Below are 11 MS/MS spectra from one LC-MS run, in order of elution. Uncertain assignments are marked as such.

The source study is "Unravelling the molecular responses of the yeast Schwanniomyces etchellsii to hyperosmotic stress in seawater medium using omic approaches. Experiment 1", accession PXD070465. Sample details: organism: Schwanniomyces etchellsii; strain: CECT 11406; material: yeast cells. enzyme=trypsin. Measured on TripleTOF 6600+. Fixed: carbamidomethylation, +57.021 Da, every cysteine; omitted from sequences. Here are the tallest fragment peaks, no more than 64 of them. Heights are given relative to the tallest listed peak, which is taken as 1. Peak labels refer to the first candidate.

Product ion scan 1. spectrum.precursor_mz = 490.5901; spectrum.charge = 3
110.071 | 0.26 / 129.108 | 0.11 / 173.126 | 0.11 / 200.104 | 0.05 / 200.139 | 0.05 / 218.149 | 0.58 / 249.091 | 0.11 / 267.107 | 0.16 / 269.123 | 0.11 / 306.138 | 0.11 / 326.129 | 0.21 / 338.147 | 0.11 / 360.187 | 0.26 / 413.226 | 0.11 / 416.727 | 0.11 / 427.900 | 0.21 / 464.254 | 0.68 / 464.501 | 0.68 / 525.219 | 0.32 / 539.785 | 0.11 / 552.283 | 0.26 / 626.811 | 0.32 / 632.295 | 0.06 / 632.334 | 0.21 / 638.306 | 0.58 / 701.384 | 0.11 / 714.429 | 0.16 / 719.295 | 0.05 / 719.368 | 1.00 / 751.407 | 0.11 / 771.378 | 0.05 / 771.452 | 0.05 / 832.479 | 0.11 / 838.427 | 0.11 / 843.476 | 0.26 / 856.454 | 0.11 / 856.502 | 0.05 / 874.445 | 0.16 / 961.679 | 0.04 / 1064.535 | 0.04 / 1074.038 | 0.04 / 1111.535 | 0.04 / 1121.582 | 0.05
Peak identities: {"y(2)": 218.149, "y(7)": 632.334, "y(8)": 719.368, "y(8)++": 360.187, "y(9)++": 416.727, "y(14)+++": 427.900, "b(3)": 326.129, "b(6)": 525.219, "b(7)": 638.306, "b(8)": 751.407, "b(9)": 838.427, "b(14)++": 626.811, "y(2)-H2O": 200.139, "int. AGA": 200.104, "immonium H": 110.071}
Call: MGHAGAIISGGKGDAK (very likely)
Formula: C61H104N20O20S

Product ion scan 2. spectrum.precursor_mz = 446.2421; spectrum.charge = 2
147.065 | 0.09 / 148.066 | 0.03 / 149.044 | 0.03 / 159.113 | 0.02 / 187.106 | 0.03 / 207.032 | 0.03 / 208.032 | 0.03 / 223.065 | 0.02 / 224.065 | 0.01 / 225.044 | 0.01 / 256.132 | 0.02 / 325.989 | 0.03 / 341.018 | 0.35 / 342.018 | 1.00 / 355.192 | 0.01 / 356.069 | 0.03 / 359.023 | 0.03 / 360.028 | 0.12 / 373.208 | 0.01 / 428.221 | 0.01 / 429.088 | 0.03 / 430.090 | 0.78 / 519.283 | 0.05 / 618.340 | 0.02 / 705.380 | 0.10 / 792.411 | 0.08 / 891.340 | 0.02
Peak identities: {"y(5)": 519.283, "y(6)": 618.340, "y(7)": 705.380, "y(8)": 792.411, "b(2)": 187.106, "b(4)": 373.208, "b(3)-H2O": 256.132, "b(4)-H2O": 355.192, "a(2)": 159.113}
Call: VSSVVSDAK (very likely)
Formula: C37H66N10O15

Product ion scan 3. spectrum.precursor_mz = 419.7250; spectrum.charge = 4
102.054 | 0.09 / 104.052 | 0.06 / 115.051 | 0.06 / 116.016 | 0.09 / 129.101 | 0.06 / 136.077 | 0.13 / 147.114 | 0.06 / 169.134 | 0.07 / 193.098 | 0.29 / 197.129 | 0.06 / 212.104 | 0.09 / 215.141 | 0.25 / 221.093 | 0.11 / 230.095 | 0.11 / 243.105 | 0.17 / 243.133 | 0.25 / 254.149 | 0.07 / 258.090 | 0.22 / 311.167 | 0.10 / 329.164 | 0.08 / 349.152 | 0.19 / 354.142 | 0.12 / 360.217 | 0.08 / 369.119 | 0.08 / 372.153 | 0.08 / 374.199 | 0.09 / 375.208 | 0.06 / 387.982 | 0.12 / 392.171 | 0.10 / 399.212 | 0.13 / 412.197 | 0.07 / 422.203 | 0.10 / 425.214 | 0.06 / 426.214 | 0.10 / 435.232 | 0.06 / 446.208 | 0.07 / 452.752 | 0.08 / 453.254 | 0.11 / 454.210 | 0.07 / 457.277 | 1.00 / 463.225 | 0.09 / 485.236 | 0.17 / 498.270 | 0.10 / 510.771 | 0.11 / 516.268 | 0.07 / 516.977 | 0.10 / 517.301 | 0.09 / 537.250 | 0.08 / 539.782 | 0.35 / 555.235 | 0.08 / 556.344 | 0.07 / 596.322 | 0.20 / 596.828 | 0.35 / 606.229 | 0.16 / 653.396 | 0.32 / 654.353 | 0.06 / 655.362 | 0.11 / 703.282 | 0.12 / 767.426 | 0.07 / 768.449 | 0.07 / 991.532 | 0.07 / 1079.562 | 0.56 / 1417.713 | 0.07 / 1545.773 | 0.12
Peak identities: {"y(1)": 147.114, "y(4)": 517.301, "y(5)": 654.353, "y(6)": 767.426, "y(7)++": 452.752, "y(8)": 991.532, "y(9)++": 539.782, "y(10)++": 596.322, "b(2)": 243.133, "b(5)": 485.236, "y(1)-H2O": 129.101, "y(14)-NH3": 1545.773, "a(2)": 215.141, "int. EGGQ": 372.153, "int. ISSH": 425.214, "immonium E": 102.054}
Call: LEGGQISSHIHEQLK (near certain)
Formula: C72H118N22O24
Likely co-fragmented peptide: GYQPCPVPNVK [z=3] - b(2) 221.093, b(3) 349.152, y(4) 457.277, y(5) 556.344, b(5) 606.229, y(6) 653.396, b(6) 703.282

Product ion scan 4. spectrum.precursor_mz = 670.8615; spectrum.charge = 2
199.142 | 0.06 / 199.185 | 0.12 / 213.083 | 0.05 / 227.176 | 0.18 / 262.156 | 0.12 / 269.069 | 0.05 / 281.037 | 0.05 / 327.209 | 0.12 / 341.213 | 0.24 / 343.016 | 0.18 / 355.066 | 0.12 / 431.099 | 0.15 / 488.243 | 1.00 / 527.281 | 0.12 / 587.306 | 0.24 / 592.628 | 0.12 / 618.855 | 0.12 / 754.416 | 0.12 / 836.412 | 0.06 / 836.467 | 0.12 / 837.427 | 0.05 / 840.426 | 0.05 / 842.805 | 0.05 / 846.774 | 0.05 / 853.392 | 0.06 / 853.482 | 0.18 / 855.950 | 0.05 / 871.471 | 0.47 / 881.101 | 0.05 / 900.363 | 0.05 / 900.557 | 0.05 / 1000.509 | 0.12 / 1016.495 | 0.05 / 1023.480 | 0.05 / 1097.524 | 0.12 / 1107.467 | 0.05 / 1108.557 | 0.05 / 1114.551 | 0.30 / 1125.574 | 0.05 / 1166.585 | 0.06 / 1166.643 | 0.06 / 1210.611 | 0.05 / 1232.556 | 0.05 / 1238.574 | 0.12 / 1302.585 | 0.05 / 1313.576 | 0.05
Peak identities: {"y(2)": 262.156, "y(4)": 488.243, "y(5)": 587.306, "y(8)": 871.471, "y(9)": 1000.509, "y(10)": 1114.551, "b(2)": 227.176, "b(3)": 341.213, "b(5)": 527.281, "b(7)": 754.416, "b(8)": 853.482, "b(11)": 1166.585, "y(10)-NH3": 1097.524, "y(11)-NH3": 1210.611, "b(8)-NH3": 836.467, "int. VV": 199.142}
Call: ILNEGQVVPESR (near certain)
Formula: C57H97N17O20

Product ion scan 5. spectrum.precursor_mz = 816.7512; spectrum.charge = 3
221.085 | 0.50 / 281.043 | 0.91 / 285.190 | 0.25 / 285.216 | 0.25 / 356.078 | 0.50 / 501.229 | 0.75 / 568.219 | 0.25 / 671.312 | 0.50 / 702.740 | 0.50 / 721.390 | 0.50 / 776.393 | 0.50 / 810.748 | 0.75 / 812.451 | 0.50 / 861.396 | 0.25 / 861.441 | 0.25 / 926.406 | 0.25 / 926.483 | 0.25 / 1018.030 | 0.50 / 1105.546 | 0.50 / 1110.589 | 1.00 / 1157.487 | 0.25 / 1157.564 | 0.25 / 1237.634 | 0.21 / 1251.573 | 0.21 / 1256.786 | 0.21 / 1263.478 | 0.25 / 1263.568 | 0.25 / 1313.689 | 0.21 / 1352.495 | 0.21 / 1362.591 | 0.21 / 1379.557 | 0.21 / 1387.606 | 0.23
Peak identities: {"y(8)": 926.483, "y(10)": 1110.589, "y(19)++": 1018.030, "b(5)": 501.229, "b(12)": 1237.634, "b(11)-H2O": 1105.546, "precursor-H2O+++": 810.748}
Call: QGDISKAPTPQNTPSSVTTSYLR (toss-up)

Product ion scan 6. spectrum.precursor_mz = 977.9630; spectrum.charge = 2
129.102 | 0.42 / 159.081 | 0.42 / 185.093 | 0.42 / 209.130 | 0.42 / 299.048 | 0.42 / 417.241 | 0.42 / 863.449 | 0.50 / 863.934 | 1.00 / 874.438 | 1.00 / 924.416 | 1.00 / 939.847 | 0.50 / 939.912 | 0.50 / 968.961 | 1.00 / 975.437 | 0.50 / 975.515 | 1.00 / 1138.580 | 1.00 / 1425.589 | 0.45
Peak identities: {"y(4)": 417.241, "y(10)": 975.515, "y(11)": 1138.580, "b(13)": 1425.589, "y(1)-H2O": 129.102, "precursor-H2O++": 968.961}
Call: NDGDWTKYTASDAIAQAK (toss-up)

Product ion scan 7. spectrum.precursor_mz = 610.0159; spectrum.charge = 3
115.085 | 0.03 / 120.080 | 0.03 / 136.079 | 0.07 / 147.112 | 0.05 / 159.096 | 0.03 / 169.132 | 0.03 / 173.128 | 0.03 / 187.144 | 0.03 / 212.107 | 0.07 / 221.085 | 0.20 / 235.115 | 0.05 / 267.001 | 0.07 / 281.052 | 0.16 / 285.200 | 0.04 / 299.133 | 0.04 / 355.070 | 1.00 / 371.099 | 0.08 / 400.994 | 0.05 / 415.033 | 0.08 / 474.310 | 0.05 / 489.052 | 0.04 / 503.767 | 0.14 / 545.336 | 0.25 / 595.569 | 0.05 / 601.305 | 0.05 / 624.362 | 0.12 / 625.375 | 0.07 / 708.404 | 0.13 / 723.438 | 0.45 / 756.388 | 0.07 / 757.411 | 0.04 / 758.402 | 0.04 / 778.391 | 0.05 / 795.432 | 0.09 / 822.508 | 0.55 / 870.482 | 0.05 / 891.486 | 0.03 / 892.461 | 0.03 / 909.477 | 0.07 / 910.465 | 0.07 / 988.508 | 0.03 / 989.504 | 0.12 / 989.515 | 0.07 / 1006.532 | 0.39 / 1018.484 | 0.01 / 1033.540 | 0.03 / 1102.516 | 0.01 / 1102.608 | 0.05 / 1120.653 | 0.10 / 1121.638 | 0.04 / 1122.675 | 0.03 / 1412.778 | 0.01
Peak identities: {"y(4)": 474.310, "y(5)": 545.336, "y(6)": 708.404, "y(7)": 795.432, "y(8)": 909.477, "y(9)": 1006.532, "y(9)++": 503.767, "b(6)": 624.362, "b(7)": 723.438, "b(8)": 822.508, "b(11)": 1120.653, "y(8)-NH3": 892.461, "y(9)-H2O": 988.508, "y(9)-NH3": 989.504, "b(11)-H2O": 1102.608, "int. PNS": 299.133}
Call: KGVPIEVVPNSYAVVTR (near certain)
Formula: C83H138N22O24

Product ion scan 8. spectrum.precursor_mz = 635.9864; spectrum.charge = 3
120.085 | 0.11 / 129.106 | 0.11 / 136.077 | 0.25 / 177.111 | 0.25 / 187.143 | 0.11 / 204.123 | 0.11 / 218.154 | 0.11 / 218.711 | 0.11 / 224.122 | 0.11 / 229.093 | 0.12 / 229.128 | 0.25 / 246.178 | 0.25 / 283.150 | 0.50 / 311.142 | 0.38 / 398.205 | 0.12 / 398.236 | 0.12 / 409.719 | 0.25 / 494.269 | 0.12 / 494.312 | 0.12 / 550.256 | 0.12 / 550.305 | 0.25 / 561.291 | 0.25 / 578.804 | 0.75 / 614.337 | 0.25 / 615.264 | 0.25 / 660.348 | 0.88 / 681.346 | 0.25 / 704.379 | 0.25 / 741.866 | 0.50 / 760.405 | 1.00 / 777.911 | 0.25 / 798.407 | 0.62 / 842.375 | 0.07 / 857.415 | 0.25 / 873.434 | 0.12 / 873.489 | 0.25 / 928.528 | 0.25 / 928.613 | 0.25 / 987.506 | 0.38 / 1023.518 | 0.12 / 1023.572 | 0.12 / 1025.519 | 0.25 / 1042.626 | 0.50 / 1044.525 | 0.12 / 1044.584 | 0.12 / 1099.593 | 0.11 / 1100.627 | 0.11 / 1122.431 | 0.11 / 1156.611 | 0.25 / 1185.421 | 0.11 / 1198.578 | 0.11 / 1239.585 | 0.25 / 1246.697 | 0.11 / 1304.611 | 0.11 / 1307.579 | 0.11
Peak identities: {"y(6)": 760.405, "y(7)": 873.489, "y(9)": 1099.593, "y(9)++": 550.305, "y(10)": 1156.611, "y(10)++": 578.804, "y(11)++": 660.348, "y(12)++": 741.866, "y(13)++": 798.407, "b(2)": 311.142, "a(2)": 283.150, "immonium Y": 136.077}
Call: FYLYYGPELKVECPK (near certain)
Formula: C92H132N18O24S

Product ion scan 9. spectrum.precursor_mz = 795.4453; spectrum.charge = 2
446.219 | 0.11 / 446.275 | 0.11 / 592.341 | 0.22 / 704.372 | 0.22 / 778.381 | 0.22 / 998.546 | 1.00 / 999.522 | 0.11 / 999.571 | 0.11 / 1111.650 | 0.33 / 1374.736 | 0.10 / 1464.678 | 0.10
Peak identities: {"y(8)": 998.546, "b(5)": 592.341}
Call: AFLFLPLAHIYER (toss-up)

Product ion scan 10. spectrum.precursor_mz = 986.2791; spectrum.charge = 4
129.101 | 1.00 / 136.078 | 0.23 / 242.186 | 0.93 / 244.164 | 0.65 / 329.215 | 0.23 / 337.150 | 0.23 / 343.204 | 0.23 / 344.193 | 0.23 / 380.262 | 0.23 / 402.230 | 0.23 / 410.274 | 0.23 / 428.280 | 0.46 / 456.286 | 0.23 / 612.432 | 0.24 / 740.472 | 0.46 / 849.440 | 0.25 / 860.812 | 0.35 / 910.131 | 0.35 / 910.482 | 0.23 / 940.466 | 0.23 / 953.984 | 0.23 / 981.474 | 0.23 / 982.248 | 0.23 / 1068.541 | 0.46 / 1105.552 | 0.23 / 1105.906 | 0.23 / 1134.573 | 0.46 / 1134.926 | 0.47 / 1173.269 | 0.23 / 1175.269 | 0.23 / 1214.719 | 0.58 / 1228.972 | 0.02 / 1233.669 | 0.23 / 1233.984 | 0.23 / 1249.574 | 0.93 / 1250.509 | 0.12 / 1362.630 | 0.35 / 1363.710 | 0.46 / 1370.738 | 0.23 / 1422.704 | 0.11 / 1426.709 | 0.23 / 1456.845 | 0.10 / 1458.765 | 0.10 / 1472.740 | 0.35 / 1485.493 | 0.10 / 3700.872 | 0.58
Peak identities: {"y(2)": 244.164, "y(4)": 402.230, "y(8)": 849.440, "y(12)": 1249.574, "y(26)+++": 910.131, "y(28)+++": 981.474, "y(32)+++": 1134.573, "y(35)": 3700.872, "b(2)": 242.186, "b(3)": 329.215, "b(4)": 428.280, "b(7)": 740.472, "b(11)": 1214.719, "b(24)+++": 860.812, "b(35)+++": 1233.669, "y(1)-H2O": 129.101, "b(4)-H2O": 410.274, "immonium Y": 136.078}
Call: IKSVLAQFLVDAGIRPVSIASYNHLGNNDGYNLSAPK (very likely)
Formula: C177H281N49O53

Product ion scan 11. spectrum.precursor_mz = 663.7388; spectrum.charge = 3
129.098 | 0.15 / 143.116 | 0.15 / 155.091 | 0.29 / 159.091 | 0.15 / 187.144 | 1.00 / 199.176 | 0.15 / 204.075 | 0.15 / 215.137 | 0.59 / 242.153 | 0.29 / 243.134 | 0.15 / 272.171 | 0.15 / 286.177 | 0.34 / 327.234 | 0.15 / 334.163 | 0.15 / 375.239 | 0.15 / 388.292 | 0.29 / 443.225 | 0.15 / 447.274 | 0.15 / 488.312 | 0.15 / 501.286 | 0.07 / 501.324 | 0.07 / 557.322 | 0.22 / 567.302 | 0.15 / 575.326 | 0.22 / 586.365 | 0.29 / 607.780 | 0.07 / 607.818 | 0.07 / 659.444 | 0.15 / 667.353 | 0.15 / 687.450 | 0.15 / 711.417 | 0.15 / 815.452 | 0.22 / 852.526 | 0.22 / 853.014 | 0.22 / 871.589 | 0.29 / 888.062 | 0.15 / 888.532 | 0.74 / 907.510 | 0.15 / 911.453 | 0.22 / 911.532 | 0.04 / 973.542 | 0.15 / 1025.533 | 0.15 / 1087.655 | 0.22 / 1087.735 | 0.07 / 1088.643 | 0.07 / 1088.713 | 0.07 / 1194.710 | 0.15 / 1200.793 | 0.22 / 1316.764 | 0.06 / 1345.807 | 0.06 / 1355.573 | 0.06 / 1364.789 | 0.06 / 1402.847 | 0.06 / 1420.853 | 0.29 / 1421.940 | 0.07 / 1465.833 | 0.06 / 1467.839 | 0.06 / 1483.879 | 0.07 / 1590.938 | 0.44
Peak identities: {"y(3)": 388.292, "y(6)": 659.444, "y(8)": 871.589, "y(10)": 1087.655, "y(13)": 1420.853, "y(15)": 1590.938, "y(16)++": 852.526, "b(2)": 215.137, "b(3)": 286.177, "y(12)-H2O": 1345.807, "y(13)-H2O": 1402.847, "a(2)": 187.144}
Call: TIALGIGYISELVASILKK (very likely)
Formula: C93H161N21O26